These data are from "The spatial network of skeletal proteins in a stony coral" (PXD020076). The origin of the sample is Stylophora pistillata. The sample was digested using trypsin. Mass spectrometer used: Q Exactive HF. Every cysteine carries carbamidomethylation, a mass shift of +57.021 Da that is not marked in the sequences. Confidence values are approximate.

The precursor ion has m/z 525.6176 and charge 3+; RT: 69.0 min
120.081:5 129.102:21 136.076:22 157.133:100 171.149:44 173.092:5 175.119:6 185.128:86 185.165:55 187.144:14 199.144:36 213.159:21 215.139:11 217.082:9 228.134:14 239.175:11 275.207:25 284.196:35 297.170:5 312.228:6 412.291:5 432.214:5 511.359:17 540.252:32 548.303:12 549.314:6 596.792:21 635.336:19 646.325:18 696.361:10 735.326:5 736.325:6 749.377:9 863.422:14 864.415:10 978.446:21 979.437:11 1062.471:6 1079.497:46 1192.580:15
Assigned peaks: y2 = 275.207 | y5 = 548.303 | y6 = 635.336 | y7 = 749.377 | y8 = 863.422 | y8++ = 432.214 | y9 = 978.446 | y10 = 1079.497 | y10++ = 540.252 | y11 = 1192.580 | y11++ = 596.792 | y12++ = 646.325 | b2 = 185.128 | b3 = 284.196 | y1-H2O = 129.102 | y10-NH3 = 1062.471 | a2 = 157.133 | int VV-CO = 171.149 | int LV-CO = 185.165 | int IT-CO = 187.144 | int VV = 199.144 | int LV = 213.159 | int IT = 215.139 | int TD = 217.082 | int LVV = 312.228
Possible peptides:
  ALVVITDNNSGTDKK, 0.99
PTMs: none | Molecular formula: C66H115N19O25 | Calculated mass: 1573.8312 Da | Bond coverage: 10 of 14 | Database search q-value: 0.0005 | From protein: Hemicentin-like protein (g11674, M1HHN9) | Location: 386-400 | Taxon: Stylophora pistillata | Residues the ladder does not order: A1-L2, G11-D13